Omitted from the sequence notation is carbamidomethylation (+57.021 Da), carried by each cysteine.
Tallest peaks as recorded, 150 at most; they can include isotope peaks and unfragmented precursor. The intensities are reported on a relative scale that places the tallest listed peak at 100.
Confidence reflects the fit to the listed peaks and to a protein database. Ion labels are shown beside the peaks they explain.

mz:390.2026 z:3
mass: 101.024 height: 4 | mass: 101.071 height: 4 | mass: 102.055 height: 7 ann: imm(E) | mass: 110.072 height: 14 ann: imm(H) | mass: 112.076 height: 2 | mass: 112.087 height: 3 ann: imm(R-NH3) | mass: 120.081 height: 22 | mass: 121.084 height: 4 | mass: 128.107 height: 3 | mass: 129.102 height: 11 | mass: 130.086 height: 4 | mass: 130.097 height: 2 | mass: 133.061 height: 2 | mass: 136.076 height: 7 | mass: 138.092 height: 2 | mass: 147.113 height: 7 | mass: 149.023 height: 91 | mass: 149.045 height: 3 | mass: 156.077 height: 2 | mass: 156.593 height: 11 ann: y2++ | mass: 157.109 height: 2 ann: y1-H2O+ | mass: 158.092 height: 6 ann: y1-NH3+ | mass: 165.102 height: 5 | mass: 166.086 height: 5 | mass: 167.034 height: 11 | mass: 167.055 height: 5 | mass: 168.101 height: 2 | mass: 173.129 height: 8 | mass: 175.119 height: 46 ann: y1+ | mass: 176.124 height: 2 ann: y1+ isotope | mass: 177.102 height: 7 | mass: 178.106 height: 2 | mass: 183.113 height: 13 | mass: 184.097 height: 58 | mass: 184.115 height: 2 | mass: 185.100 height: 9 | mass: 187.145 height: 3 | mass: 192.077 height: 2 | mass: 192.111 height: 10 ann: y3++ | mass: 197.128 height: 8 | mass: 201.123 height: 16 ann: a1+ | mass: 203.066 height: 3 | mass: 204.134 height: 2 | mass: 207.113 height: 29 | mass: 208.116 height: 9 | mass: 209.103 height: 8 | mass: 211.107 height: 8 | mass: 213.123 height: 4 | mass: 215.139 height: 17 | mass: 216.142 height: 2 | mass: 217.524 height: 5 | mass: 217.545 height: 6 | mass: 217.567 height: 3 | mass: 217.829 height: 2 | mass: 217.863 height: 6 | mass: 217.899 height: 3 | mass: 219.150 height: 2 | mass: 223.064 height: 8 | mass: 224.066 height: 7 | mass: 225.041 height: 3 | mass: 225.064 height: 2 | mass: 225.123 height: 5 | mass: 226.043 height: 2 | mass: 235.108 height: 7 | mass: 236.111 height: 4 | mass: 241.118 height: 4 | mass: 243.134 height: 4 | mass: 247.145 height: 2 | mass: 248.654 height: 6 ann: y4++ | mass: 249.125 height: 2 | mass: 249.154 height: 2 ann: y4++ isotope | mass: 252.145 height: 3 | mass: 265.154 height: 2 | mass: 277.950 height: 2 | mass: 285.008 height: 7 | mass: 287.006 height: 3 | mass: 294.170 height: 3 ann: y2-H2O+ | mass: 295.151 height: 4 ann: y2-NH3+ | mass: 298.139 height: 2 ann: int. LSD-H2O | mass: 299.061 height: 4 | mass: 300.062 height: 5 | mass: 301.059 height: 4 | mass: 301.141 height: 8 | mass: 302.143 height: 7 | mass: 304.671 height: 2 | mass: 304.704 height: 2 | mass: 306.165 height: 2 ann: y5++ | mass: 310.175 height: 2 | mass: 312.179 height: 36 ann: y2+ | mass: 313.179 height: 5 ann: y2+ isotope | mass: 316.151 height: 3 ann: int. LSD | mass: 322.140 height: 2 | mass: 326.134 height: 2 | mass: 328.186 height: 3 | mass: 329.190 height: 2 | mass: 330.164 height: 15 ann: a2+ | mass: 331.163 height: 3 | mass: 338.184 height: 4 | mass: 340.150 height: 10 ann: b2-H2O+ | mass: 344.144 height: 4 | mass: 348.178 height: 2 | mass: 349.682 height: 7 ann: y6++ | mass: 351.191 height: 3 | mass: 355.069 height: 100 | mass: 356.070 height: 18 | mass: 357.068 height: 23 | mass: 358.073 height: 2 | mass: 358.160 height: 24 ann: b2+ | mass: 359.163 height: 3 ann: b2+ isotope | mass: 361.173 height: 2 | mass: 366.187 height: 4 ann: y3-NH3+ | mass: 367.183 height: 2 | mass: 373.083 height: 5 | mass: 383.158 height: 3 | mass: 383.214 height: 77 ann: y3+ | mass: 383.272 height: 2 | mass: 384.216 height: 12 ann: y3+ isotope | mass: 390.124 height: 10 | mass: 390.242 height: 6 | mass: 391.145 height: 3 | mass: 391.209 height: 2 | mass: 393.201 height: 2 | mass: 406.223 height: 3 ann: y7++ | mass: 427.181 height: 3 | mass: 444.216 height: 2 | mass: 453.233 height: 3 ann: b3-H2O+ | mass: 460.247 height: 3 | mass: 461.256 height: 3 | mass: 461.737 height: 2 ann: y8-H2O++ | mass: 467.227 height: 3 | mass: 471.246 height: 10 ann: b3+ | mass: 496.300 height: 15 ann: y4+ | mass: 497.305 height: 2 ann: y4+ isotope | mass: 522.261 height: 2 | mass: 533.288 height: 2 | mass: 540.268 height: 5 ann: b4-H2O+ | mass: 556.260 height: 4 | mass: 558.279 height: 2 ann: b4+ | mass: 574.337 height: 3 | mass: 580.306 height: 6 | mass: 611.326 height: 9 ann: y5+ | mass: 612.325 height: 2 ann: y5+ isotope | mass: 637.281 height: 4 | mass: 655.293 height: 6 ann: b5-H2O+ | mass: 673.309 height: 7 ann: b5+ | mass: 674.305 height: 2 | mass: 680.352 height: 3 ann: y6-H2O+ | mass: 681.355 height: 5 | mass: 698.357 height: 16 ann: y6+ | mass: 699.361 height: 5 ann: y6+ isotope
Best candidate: K(succ)ELSDIAHR - 0.99
Modifications: succinylation on K1
Calculated mass: 1167.5884 Da
Backbone bonds with an ion: 7 of 8
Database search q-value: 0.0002
Measured neutral mass: 1167.586 Da
Order not fixed by the main ion series: K1-E2

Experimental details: Sample organism: Mus musculus. Brain tissue lysed in urea buffer with nicotinamide and trichostatin A, trypsin-digested, succinyllysine peptides enriched with antibody beads, C18 ZipTip desalting; EASY-nLC 1200 reverse-phase gradient, Q Exactive HF(-X) data-dependent HCD, label-free quantification. Sample details: strain: C57BL/6; material: brain tissue; treatment: sham (saline injection); time: 3 days after surgery; extract: succinyllysine-enriched peptides. The digestion used trypsin. The peptide ions were fragmented by HCD; the mass spectrometer was Q Exactive HF.